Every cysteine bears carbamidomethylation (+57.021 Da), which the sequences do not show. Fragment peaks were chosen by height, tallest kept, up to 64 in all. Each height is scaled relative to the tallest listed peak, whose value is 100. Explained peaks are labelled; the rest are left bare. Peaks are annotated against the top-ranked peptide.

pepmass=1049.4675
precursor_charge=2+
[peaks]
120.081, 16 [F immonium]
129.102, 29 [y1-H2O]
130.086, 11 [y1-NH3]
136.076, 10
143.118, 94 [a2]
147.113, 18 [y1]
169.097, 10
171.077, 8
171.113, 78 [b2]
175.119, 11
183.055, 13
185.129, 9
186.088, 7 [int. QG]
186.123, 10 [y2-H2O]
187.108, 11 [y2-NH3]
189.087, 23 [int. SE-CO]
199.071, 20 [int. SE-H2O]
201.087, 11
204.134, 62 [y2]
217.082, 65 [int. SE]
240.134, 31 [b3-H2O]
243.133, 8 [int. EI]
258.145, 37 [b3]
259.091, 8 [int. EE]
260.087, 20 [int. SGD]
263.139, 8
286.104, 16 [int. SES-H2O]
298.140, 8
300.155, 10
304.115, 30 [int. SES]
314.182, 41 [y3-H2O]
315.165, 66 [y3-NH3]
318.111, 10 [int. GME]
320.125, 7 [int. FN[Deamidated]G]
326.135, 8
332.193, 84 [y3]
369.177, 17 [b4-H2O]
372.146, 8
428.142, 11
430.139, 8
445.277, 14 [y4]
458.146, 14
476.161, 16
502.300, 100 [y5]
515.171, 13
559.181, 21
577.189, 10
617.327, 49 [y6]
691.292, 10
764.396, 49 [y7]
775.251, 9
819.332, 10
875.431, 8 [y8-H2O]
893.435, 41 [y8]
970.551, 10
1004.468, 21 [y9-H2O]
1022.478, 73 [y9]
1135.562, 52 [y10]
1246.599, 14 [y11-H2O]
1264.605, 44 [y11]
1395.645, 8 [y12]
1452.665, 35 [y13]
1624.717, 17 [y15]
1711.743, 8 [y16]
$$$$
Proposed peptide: AVSESGDGMEIEEFN[Deamidated]GIQGK (prob. 99%)
Modified residues: deamidation on N15; Elemental formula: C87H136N22O36S; Calculated mass: 2096.9208 Da; Precursor error: -0.2 ppm; Share of listed intensity explained: 85%; Measured neutral mass: 2096.920 Da; Residues the ladder does not order: A1-V2, G6-D7

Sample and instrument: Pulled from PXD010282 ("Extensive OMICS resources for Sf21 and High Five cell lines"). The study covers Spodoptera frugiperda and Trichoplusia ni. Experimental condition: strain: Sf21; material: cells; extract: tryptic peptides, high pH reversed-phase prefractionated; method: MaxQuant Andromeda peak list, HCD FTMS. Peptides were generated by digestion with trypsin. These are deconvoluted peaks, so an ion of higher charge, the precursor included, can appear at its 1+ m/z.